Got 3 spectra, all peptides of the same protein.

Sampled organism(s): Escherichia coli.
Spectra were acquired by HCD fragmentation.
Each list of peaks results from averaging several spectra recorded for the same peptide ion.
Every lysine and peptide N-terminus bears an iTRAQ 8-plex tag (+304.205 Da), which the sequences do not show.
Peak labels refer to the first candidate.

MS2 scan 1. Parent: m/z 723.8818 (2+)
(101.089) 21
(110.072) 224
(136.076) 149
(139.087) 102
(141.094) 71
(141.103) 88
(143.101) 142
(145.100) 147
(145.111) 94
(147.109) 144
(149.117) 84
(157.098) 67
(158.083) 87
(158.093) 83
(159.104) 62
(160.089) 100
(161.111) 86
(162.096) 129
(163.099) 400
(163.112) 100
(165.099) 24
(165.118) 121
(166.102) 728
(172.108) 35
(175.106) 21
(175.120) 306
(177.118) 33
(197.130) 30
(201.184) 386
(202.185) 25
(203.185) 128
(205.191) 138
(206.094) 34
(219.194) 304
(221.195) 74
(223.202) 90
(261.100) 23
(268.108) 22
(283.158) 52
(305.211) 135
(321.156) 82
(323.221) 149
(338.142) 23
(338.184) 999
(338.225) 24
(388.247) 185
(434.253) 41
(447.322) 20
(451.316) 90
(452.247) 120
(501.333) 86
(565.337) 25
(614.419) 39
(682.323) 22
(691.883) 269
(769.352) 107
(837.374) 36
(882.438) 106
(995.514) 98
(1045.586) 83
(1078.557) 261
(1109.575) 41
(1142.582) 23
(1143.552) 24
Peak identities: y1 (175.120), y2 (338.184), y6 (682.323), y7 (769.352), y8 (882.438), y9 (995.514), b1 (452.247), b2 (565.337), b8 (1109.575), y1-NH3 (158.093), y2-NH3 (321.156), b2-CH4SO (501.333), b3-CH4SO (614.419), b8-CH4SO (1045.586), parent-CH4SO²⁺ (691.883), imm(Y) (136.076), intact tag (305.211)
Best candidate: M(ox)IISAASDYR
Confidence in the match: high, 99%

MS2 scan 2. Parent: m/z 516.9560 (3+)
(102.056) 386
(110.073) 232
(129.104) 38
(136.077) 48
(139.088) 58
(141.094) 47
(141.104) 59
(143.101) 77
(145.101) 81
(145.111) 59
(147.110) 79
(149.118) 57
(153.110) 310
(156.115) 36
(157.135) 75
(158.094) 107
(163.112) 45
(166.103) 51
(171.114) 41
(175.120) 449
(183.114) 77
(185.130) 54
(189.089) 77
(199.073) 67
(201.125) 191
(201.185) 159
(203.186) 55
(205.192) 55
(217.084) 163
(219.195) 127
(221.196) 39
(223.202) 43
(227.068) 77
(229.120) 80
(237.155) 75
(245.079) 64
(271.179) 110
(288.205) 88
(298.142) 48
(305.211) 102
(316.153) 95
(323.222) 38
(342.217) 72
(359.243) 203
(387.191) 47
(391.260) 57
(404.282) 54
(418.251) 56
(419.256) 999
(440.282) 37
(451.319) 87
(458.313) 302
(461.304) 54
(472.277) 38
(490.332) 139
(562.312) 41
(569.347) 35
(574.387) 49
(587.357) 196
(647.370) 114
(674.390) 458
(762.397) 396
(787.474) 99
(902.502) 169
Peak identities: y1 (175.120), y2 (288.205), y3 (359.243), y4 (458.313), y5 (587.357), y6 (674.390), y7 (787.474), y8 (902.502), b1 (419.256), b3 (647.370), b4 (762.397), y1-NH3 (158.094), y2-NH3 (271.179), y3-NH3 (342.217), y5-H2O (569.347), a1 (391.260), a2 (490.332), int. AL-CO (157.135), int. VA (171.114), int. LS-H2O (183.114), int. AL (185.130), int. SE-CO (189.089), int. SE-H2O (199.073), int. LS (201.125), int. SE (217.084), int. ED-H2O (227.068), int. VE (229.120), int. ED (245.079), int. DLS-H2O (298.142), int. DLS (316.153), int. SEVA (387.191), imm(E) (102.056), intact tag (305.211)
Best candidate: NVEDLSEVALR
Confidence in the match: high, 99%

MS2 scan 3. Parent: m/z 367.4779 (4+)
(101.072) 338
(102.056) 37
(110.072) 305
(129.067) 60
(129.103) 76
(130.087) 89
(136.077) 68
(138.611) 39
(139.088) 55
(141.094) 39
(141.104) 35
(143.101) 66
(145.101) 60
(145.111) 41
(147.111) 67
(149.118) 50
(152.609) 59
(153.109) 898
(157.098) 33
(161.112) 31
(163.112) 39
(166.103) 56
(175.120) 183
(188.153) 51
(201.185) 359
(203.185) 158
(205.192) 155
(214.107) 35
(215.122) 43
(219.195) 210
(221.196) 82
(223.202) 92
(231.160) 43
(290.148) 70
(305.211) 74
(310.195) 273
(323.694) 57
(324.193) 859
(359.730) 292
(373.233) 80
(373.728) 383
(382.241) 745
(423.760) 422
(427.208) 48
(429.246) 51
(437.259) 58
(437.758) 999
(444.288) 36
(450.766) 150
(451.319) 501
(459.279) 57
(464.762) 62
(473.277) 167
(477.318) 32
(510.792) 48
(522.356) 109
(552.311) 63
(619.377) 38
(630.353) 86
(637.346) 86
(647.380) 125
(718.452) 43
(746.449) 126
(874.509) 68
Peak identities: y1 (451.319), y2 (522.356), b1²⁺ (231.160), b3 (647.380), b3²⁺ (324.193), b4 (746.449), b4²⁺ (373.728), b5 (874.509), b5²⁺ (437.758), b6²⁺ (473.277), b3-NH3 (630.353), b5-NH3²⁺ (429.246), b6-NH3²⁺ (464.762), a4 (718.452), imm(Q) (101.072), imm(E) (102.056), intact tag (305.211)
Best candidate: RGEVQAAK
Confidence in the match: high, 99%

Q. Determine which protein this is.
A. L-lactate dehydrogenase (lldD, P33232).

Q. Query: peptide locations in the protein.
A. MIISAASDYR (1-10), NVEDLSEVALR (38-48), RGEVQAAK (87-94).

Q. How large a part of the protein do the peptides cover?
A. 29 of 396 residues; coverage 7%.